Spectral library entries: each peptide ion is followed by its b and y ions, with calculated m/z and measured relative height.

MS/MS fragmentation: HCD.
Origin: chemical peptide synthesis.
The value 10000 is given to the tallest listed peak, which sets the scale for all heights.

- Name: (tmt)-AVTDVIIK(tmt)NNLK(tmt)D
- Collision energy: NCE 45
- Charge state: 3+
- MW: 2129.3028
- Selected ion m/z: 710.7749
        mz  INTENSITY        Ion
--------------------------------
    301.21       7900        b1+
    400.28       3501        b2+
    491.30       2100        y2+
    501.32       1200        b3+
    595.37        400       y6++
    604.39        800        y3+
    616.35      10000        b4+
    649.93        200       b8++
    651.91        400       y7++
    706.95        300       b9++
    708.45        200       y8++
    715.42       4399        b5+
    718.43        700        y4+
    757.99        300       y9++
    763.97        700      b10++
    820.51        100      b11++
    828.50       2800        b6+
    832.47       1100        y5+
    866.02        100      y11++
    941.59        800        b7+
   1189.73        400        y6+
   1302.81        200        y7+
   1415.90        100        y8+

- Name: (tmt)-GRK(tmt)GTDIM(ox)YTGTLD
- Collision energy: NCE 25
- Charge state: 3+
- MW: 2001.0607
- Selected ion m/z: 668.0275
        mz  INTENSITY        Ion
--------------------------------
    134.04       1071        y1+
    247.13       5357        y2+
    348.18        357        y3+
    405.20        536        y4+
    506.25        357        y5+
    537.33       6609       b6++
    593.87        536       b7++
    748.92       1250       b9++
    799.44       1785      b10++
    827.95       2143      b11++
    878.48      10000      b12++
    929.43        357        y8+
    935.02       1071      b13++

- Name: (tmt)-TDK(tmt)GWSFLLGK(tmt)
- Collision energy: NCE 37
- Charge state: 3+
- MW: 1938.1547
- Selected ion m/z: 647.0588
        mz  INTENSITY        Ion
--------------------------------
    331.22        886        b1+
    376.28       2025        y1+
    402.26       1140       b3++
    430.77       1646       b4++
    433.30      10000        y2+
    446.24       4683        b2+
    523.81       3545       b5++
    546.38       9492        y3+
    567.32       7090       b6++
    640.86       9873       b7++
    659.47       4558        y4+
    697.40       9746       b8++
    747.47       5317       y9++
    753.94       3923       b9++
    782.45       1013      b10++
    803.50        127        b3+
    804.98       1266      y10++
    806.53       2786        y5+
    860.52        506        b4+
   1046.60        506        b5+
   1079.65        506        y7+
   1133.64        633        b6+
   1136.67       1140        y8+
   1280.70        633        b7+
   1393.79        633        b8+
   1506.87        380        b9+

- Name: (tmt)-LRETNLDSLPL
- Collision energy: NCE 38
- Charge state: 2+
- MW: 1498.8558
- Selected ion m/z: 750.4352
        mz  INTENSITY        Ion
--------------------------------
    229.15      10000        y2+
    342.24        200        y3+
    343.25        200        b1+
    422.25        400       b5++
    478.79        400       b6++
    499.36        100        b2+
    536.30       7402       b7++
    579.82       5200       b8++
    636.36       1100       b9++
    684.89        200      b10++
    843.49        200        b5+
    956.57        100        b6+
   1071.60       2300        b7+
   1157.62        100       y10+
   1158.63       1700        b8+
   1271.72        900        b9+

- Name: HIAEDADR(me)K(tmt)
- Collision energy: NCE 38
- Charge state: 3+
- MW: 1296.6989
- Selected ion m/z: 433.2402
        mz  INTENSITY        Ion
--------------------------------
    251.15       2800        b2+
    273.70       3999       y2++
    366.73       4600       y4++
    376.28       2600        y1+
    424.25       1300       y5++
    488.77        600       y6++
    524.29      10000       y7++
    566.26        400        b5+
    580.83       6299       y8++

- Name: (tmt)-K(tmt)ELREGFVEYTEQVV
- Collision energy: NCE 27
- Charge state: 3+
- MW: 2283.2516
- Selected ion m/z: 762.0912
        mz  INTENSITY        Ion
--------------------------------
    118.09        847        y1+
    217.15       2374        y2+
    345.21        509        y3+
    358.74        339       b2++
    557.85        170       b5++
    659.90        339       b7++
    709.43        847       b8++
    773.95       2374       b9++
    855.48       2374      b10++
    906.01       2374      b11++
    970.53       7119      b12++
   1034.56      10000      b13++
   1084.09        509      b14++

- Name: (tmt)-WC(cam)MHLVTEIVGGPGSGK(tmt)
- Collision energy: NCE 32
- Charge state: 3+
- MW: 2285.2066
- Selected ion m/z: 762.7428
        mz  INTENSITY        Ion
--------------------------------
    337.71       1400       y5++
    366.22        100       y6++
    376.28       3101        y1+
    422.69      10000       b4++
    433.30       2100        y2+
    444.26        100       y8++
    479.24       5698       b5++
    520.33       1500        y3+
    528.77       3201       b6++
    576.28        800        b2+
    577.35       1801        y4+
    579.29       1500       b7++
    643.81       4399       b8++
    674.40       4299        y5+
    700.36        700       b9++
    707.32       1899        b3+
    731.42       3701        y6+
    749.89        300      b10++
    788.45       7100        y7+
    790.45       1100      y14++
    844.38       3000        b4+
    887.51       3501        y8+
    957.46       1500        b5+
   1000.60        600        y9+
   1056.53        700        b6+
   1230.69        600       y11+
   1286.62        400        b8+
   1399.71        200        b9+

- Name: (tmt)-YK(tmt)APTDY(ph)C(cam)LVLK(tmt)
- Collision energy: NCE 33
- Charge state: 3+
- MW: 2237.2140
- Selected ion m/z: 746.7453
        mz  INTENSITY        Ion
--------------------------------
    375.75       1899       b2++
    376.28       4299        y1+
    393.23        900        b1+
    411.27       4399       b3++
    459.79        200       b4++
    489.36       5898        y2+
    510.32       1400       b5++
    567.83      10000       b6++
    588.43       3501        y3+
    689.35       1300       b7++
    701.51       1600        y4+
    709.35        600       y9++
    750.49        700        b2+
    769.36       3000       b8++
    821.53        900        b3+
    825.90       2700       b9++
    861.54        400        y5+
    875.44       2000      b10++
    923.50        300      y11++
    931.98        500      b11++
   1104.57       1200        y6+
   1134.66        100        b6+
   1219.60        200        y7+
   1417.70        300        y9+

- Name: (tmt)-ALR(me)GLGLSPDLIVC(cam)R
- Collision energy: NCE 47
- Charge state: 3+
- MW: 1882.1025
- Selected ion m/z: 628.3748
        mz  INTENSITY        Ion
--------------------------------
    175.12      10000        y1+
    292.71        800       b3++
    301.21       5801        b1+
    321.22        500       b4++
    335.15       2800        y2+
    377.76        300       b5++
    406.27       1100       b6++
    414.29       3701        b2+
    434.22       3000        y3+
    462.81       1000       b7++
    506.33       2200       b8++
    547.30       1899        y4+
    584.41        200        b3+
    612.37       8398      b10++
    641.43        300        b4+
    660.39       5000        y5+
    668.91        500      b11++
    775.41       1300        y6+
    811.54        400        b6+
    872.47       1200        y7+
    959.50        500        y8+
   1011.65        300        b8+
   1129.60        200       y10+
   1223.73        800       b10+

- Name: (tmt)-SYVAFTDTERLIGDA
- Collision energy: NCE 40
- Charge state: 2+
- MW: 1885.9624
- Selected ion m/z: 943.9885
        mz  INTENSITY        Ion
--------------------------------
    205.08        400        y2+
    262.10        300        y3+
    317.20       9102        b1+
    480.27      10000        b2+
    579.33       7798        b3+
    644.37       2200        y6+
    650.37       8901        b4+
    700.36       1801      b10++
    773.42        700        y7+
    797.44       3601        b5+
    813.44        500      b12++
    874.46       5298        y8+
    898.49       1300        b6+
    899.46       1500      b14++
    989.49        800        y9+
   1013.51       3201        b7+
   1090.54        700       y10+
   1114.56        500        b8+
   1237.61       1700       y11+
   1243.60        400        b9+
   1308.64       1500       y12+
   1407.71        800       y13+
   1570.77        400       y14+

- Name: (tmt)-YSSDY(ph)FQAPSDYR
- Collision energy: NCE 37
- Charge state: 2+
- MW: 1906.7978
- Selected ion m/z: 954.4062
        mz  INTENSITY        Ion
--------------------------------
    175.12       1700        y1+
    338.18      10000        y2+
    393.23       1600        b1+
    453.21        300        y3+
    480.27        800        b2+
    637.29       1400        y5+
    682.32       2200        b4+
    708.33        500        y6+
    836.39        200        y7+
    925.35        800        b5+
   1072.42        600        b6+
   1200.48       1000        b7+
   1226.49        700        y9+
   1271.52        600        b8+
   1428.55        200       y11+
   1515.58        200       y12+
   1570.63        200       b11+